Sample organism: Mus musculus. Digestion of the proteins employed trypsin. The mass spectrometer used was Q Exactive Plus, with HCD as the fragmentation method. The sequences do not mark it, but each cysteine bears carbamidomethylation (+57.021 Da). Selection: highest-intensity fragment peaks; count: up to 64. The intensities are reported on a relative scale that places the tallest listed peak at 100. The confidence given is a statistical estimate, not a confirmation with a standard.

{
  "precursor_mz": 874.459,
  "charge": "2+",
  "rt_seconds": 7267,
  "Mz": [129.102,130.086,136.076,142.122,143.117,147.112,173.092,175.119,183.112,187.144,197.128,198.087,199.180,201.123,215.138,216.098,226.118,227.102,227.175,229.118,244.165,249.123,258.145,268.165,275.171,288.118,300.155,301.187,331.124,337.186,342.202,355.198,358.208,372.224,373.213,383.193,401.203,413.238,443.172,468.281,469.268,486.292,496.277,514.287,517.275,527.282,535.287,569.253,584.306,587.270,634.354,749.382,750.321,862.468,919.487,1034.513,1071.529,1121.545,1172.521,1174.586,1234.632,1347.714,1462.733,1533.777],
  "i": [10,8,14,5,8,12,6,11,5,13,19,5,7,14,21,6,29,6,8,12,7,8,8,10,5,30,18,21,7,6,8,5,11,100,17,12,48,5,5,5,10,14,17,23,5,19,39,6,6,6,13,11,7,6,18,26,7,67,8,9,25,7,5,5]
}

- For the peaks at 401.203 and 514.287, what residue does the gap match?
  A difference of 113.084 is observed; it matches leucine or isoleucine (L/I), residue mass 113.084.

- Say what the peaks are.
  147.112 y(1) +K, 275.171 y(2) +Q, 372.224 y(3) +P, 535.287 y(4) +Y, 634.354 y(5) +V, 749.382 y(6) +D, 862.468 y(7) +I, 919.487 y(8) +G, 1034.513 y(9) +N[Deamidated], 1121.545 y(10) +S, 1234.632 y(11) +L, 1347.714 y(12) +L, 1462.733 y(13) +D, 1533.777 y(14) +A, 215.138 b(2) +IT, 401.203 b(4) +AD, 514.287 b(5) +L, 129.102 y(1)-H2O, 130.086 y(1)-NH3, 258.145 y(2)-NH3, 355.198 y(3)-NH3, 517.275 y(4)-H2O, 197.128 b(2)-H2O, 268.165 b(3)-H2O, 383.193 b(4)-H2O, 496.277 b(5)-H2O, 187.144 a(2), 486.292 a(5), 173.092 int(TA), 183.112 int(LS-H2O), 199.180 int(LL-CO), 201.123 int(LS), 226.118 int(PQ), 227.175 int(LL), 229.118 int(DL), 288.118 int(TAD), 300.155 int(ADL), 342.202 int(DLL), 413.238 int(ADLL), 136.076 immonium Y

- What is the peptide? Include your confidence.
  1. ITADLLSN[Deamidated]GIDVYPQK | very high

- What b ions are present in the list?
  b2, b4 and b5.

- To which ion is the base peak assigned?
  The peak at m/z 372.224 is assigned to y(3), which represents the last 3 residues (PQK), charge 1+.

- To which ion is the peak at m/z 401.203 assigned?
  Assignment for m/z 401.203: b(4), i.e. the first 4 residues (ITAD), charge 1+.

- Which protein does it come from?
  Septin-9 (Septin9, Q80UG5), residues 459 to 474.